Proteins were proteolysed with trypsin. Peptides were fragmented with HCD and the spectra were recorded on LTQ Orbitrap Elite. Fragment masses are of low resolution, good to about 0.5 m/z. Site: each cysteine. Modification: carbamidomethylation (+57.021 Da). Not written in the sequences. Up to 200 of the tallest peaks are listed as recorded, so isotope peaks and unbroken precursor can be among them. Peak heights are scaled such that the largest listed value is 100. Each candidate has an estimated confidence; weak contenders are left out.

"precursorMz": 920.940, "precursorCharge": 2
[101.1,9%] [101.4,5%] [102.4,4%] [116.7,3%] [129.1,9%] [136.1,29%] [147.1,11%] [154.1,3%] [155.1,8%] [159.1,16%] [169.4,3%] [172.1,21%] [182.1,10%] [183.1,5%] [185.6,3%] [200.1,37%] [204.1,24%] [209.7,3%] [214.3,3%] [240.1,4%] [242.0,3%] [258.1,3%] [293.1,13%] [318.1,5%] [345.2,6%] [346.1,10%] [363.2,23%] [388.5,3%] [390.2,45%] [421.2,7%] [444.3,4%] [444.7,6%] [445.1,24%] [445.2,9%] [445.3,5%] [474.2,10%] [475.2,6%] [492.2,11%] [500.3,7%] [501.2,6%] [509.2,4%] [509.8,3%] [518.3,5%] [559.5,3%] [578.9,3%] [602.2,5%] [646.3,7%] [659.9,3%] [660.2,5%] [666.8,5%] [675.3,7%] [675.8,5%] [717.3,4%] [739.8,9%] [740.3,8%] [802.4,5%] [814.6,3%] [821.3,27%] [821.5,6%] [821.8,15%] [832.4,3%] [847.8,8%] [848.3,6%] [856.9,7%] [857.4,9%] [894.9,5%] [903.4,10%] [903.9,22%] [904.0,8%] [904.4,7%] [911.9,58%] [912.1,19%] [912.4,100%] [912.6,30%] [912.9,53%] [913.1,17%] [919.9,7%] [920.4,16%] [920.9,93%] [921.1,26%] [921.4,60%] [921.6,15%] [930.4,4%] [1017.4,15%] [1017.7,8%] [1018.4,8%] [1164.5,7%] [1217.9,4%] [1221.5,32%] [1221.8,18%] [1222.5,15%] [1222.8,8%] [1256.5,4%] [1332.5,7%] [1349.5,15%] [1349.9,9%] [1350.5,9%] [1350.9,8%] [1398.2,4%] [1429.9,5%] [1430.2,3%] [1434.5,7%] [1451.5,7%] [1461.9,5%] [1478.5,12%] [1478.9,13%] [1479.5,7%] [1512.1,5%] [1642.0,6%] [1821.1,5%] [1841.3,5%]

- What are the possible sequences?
  QAYEQGFSQRGAQWGK (confidence 99%)

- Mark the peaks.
  a1+ at 101.1 | y1-H2O+ at 129.1 | imm Y at 136.1 | y1+ at 147.1 | imm W at 159.1 | a2+ at 172.1 | b2-H2O+ at 182.1 | b2+ at 200.1 | y2+ at 204.1 | b3-H2O+ at 345.2 | b3-NH3+ at 346.1 | b3+ at 363.2 | y3+ at 390.2 | b4-H2O+ at 474.2 | b4+ at 492.2 | y9++ at 509.2 | y4+ at 518.3 | b5-H2O+ at 602.2 | y6+ at 646.3 | b6-NH3+ at 660.2 | y12++ at 675.3 | y13++ at 739.8 | y7+ at 802.4 | y14++ at 821.3 | b15++ or y15-H2O++ at 847.8 | y15++ at 857.4 | p-H2O++ at 912.4 | y8+ at 930.4 | y9+ at 1017.4 | y11+ at 1221.5 | y12+ at 1349.5 | y13+ at 1478.9

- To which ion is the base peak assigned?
  The identity of the m/z 912.4 peak is p-H2O++: the whole peptide after loss of water.

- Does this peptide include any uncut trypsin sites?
  1 found, after R10.